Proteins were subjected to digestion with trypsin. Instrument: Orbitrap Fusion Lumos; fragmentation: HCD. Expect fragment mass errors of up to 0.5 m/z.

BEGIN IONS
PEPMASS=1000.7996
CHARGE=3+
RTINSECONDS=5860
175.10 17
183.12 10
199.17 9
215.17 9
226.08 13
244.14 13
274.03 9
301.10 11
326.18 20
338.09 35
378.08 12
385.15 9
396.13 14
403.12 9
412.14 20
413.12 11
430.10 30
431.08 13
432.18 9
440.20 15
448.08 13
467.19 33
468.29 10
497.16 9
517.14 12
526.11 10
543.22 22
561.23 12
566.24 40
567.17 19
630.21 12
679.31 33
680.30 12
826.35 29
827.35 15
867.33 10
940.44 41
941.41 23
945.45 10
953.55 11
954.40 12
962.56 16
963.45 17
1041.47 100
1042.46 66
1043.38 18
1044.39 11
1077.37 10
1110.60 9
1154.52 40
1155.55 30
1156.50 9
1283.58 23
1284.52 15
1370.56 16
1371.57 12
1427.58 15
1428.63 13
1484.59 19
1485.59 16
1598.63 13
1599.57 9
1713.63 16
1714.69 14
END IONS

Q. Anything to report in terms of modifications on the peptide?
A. The answer is no.

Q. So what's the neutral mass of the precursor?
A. First m/z − 1.00728, then × 3: 2999.377 Da.

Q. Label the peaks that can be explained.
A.
175.10 y_1+
226.08 b_2-H2O+
244.14 b_2+
338.09 y_2+
430.10 b_4-H2O+
448.08 b_4+
467.19 y_3+
468.29 y_3+ iso1
543.22 b_5-H2O+
561.23 b_5+
566.24 y_4+
567.17 y_4+ iso1
630.21 b_6-H2O+
679.31 y_5+
680.30 y_5+ iso1
826.35 y_6+
827.35 y_6+ iso1
940.44 y_7+
941.41 y_7+ iso1
953.55 y_17-H2O++
962.56 y_17++
963.45 b_8+
1041.47 y_8+
1042.46 y_8+ iso1
1077.37 b_9+
1154.52 y_9+
1155.55 y_9+ iso1
1283.58 y_10+
1284.52 y_10+ iso1
1370.56 y_11+
1371.57 y_11+ iso1
1427.58 y_12+
1428.63 y_12+ iso1
1484.59 y_13+
1485.59 y_13+ iso1
1598.63 y_14+
1599.57 y_14+ iso1
1713.63 y_15+
1714.69 y_15+ iso1

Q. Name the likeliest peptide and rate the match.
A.
1. ENCTISWENPLDNGGSEITNFIVEYR (99%)

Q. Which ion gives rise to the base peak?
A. mz=1041.47; ion=y_8+; description=the last 8 residues (TNFIVEYR), charge 1+

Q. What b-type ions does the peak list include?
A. b2, b4, b5, b8 and b9.